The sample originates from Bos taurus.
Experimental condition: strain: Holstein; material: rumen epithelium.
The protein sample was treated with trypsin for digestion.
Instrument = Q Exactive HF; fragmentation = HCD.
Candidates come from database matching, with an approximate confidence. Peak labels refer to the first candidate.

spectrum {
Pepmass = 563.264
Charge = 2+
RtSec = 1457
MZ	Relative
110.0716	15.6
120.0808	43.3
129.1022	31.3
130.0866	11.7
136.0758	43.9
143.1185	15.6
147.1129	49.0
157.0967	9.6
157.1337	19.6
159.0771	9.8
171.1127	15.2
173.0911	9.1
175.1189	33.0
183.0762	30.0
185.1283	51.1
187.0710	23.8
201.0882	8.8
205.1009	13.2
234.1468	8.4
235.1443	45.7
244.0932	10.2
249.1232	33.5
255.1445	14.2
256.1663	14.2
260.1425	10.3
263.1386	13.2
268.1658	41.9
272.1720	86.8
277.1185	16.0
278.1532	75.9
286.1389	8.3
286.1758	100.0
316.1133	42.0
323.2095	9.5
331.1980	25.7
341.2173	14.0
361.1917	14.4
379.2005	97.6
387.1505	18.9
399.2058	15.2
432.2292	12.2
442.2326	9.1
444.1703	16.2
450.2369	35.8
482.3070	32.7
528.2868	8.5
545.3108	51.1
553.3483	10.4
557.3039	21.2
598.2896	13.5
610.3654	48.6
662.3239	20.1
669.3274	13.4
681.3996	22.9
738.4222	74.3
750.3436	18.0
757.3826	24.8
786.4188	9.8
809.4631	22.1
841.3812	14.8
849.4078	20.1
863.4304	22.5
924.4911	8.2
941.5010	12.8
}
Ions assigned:
y1 +K: 147.1129
y2 +S: 234.1468
y3 +P: 331.1980
y8: 849.4078
b2 +FE: 277.1185
y1-H2O: 129.1022
y1-NH3: 130.0866
y4-NH3: 442.2326
a2: 249.1232
immonium F: 120.0808
Top candidate: FEAGDFQPSK (fairly high, 90%)
Mods: none
Molecular formula: C51H72N12O17
Theoretical neutral mass: 1124.5138 Da
Bonds covered: 4 of 9
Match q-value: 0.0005
Organism: Bos taurus
Precursor neutral mass: 1124.513 Da
Residues whose order the peaks leave open: F1-E2, A3-Q7